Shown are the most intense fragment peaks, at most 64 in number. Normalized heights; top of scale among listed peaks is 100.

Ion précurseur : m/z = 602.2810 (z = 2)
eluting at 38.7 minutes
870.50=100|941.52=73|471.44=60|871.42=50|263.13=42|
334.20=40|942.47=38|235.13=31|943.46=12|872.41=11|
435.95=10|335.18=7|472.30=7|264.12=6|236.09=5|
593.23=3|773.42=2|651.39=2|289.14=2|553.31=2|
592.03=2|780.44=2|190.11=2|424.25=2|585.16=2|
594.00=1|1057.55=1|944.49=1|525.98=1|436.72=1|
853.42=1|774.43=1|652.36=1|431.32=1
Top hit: YVAPGYEYNK, probability 90%
Modified residues: none
Mass error: -11.1 ppm
Explained intensity: 88%
Cleavages seen: 6 of 9
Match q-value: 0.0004
Precursor neutral mass: 1202.547 Da
Order not fixed by the main ion series: Y1-V2, G5-Y6, Y8-N9
Fragment matches: 235.13 -> a2 | 263.13 -> b2 | 334.20 -> b3 | 424.25 -> y3 | 431.32 -> b4 | 435.95 -> y7^2 | 471.44 -> y8^2 | 553.31 -> y4 | 593.23 -> p-H2O^2 | 651.39 -> b6 | 652.36 -> b6 M+1 | 773.42 -> y6 | 774.43 -> y6 M+1 | 780.44 -> b7 | 870.50 -> y7 | 871.42 -> y7 M+1 | 941.52 -> y8 | 942.47 -> y8 M+1 | 1057.55 -> b9

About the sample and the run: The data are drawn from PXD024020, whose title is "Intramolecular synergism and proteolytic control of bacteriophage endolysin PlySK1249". The study's record names Streptococcus agalactiae FSL S3-026 and Streptococcus dysgalactiae subsp. equisimilis SK1249. Peptidoglycan digests were filtered (5 kDa) and C18-desalted; gel bands and FASP-digested fractions were trypsin-digested. Nano-LC C18 reversed phase, data-dependent HCD on Q Exactive Plus or Orbitrap Fusion. For digestion, trypsin was used. Fragment masses are of low resolution, good to about 0.5 m/z.